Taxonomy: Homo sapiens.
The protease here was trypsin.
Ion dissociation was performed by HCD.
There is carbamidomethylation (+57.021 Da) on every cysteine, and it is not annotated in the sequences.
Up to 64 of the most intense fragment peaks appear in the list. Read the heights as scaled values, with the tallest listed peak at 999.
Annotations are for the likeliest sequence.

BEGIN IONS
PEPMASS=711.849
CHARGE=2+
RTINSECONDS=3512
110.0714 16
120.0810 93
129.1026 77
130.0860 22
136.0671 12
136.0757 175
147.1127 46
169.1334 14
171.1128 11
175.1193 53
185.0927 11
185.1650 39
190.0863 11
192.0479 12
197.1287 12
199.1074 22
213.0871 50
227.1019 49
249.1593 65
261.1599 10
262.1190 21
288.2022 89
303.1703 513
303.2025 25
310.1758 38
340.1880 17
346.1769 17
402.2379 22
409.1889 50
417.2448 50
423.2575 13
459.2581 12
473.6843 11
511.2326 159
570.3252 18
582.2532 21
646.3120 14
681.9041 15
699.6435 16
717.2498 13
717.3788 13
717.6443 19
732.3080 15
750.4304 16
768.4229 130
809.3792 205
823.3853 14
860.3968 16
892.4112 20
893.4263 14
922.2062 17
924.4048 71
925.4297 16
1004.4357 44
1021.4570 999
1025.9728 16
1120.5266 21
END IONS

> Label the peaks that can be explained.
imm(F) (120.0810); imm(Y) (136.0757); internal-VP-CO (169.1334); y1 (175.1193); internal-PD-CO (185.0927); b1 (190.0863); internal-VP (197.1287); internal-PD (213.0871); y2 (288.2022); b2 (303.1703); b3 (402.2379); y3 (417.2448); y8 2+ (511.2326); y5 (646.3120); y6 (809.3792); y7 (924.4048); y8-NH3 (1004.4357); y8 (1021.4570); y9 (1120.5266)

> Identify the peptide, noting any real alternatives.
(ac)-FLVPDYNDEIR (prob. 99%)

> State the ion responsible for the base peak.
For m/z 1021.4570, the assignment is y8: the last 8 residues (PDYNDEIR), charge 1+.

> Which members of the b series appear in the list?
b1, b2 and b3.

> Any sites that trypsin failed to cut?
No missed cleavages.

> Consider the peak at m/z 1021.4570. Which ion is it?
At m/z 1021.4570 the ion is y8, which denotes the last 8 residues (PDYNDEIR), charge 1+.